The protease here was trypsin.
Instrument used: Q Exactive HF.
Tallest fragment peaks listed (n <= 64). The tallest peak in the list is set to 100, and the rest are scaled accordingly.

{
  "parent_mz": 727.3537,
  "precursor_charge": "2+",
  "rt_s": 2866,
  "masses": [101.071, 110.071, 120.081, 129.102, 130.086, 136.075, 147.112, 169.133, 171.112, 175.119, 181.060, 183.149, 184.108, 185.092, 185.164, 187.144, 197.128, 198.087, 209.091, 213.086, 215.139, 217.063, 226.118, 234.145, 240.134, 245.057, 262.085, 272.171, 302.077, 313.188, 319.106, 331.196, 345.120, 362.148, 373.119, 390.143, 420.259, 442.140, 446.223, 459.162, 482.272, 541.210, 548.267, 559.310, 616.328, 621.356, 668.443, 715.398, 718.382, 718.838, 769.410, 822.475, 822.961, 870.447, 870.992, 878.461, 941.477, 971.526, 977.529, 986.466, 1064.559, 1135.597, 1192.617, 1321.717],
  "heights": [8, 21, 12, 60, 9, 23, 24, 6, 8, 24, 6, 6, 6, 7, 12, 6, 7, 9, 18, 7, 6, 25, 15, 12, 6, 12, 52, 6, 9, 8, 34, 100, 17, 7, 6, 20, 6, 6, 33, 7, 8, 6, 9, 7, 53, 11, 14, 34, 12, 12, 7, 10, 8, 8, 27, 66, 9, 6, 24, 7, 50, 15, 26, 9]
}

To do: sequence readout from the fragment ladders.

Precursor (2+) at m/z 727.3537: neutral mass 1452.693 Da.

y series read C-terminus first; origin at water plus a proton (19.018):
y1 147.112: +128.094 = K
y2 234.145: +87.033 = S
y3 331.196: +97.051 = P
y4 446.223: +115.027 = D
y5 559.310: +113.087 = L/I
y6 616.328: +57.018 = G
y7 715.398: +99.070 = V
y8 878.461: +163.063 = Y
y9 977.529: +99.068 = V
y10 1064.559: +87.030 = S
y11 1135.597: +71.038 = A
y12 1192.617: +57.020 = G
Beyond the last y ion, up to the whole peptide (MH+): 261.08 = tentatively C(+57.02) + T, or M(+15.99) + N, order unknown

With a proton (1.007) as the starting point, the b ladder from the N-terminus reads:
b2 262.085: +261.078 = tentatively C(+57.02) + T, or M(+15.99) + N, order unknown
b3 319.106: +57.021 = G
b4 390.143: +71.037 = A

What the steps support is <gap 261.078>GASVYVGLDPSK; they leave the rest open. Each L may be isoleucine.

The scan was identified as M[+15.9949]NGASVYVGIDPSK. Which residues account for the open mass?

261.078: M[+15.9949]N, 261.078 by calculation
Whole peptide: calculated 1452.692 Da, measured 1452.693.

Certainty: 99%
Peak identities: y1-H2O at 129.102, y1-NH3 at 130.086, immonium Y at 136.075, y1 at 147.112, int. GI at 171.112, int. PS at 185.092, b2-CH4SO at 198.087, int. DP at 213.086, y2 at 234.145, b2-NH3 at 245.057, b2 at 262.085, b3-NH3 at 302.077, y3-H2O at 313.188, b3 at 319.106, y3 at 331.196, a4 at 362.148, b4-NH3 at 373.119, b4 at 390.143, y4 at 446.223, b5-H2O at 459.162, y5 at 559.310, y6 at 616.328, y7 at 715.398, precursor-NH3++ at 718.838, y8 at 878.461, y9 at 977.529, y10 at 1064.559, y11 at 1135.597, y12 at 1192.617